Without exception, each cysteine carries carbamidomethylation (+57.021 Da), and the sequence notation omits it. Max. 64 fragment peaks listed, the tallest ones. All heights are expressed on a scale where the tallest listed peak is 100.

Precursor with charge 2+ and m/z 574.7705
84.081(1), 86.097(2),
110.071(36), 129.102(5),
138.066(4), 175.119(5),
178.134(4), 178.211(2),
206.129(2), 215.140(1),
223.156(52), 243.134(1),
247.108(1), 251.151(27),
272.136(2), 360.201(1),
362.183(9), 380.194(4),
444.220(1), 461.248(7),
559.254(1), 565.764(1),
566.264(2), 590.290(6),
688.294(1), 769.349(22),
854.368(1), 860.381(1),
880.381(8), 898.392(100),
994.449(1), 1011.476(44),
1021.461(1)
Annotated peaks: -
Peptide call: unidentified
Neutral mass: 1147.526 Da

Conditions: The sample was taken from Borreliella burgdorferi. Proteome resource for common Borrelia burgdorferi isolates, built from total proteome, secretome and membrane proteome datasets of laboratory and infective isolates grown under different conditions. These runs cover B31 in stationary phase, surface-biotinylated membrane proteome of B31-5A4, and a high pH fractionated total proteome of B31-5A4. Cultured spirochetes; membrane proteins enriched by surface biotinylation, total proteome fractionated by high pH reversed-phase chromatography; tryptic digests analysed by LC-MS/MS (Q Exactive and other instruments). Sample conditions: run type: fraction series; strain: B31-5A4; extract: total proteome, high pH reversed-phase fractionation; fraction: fraction 7.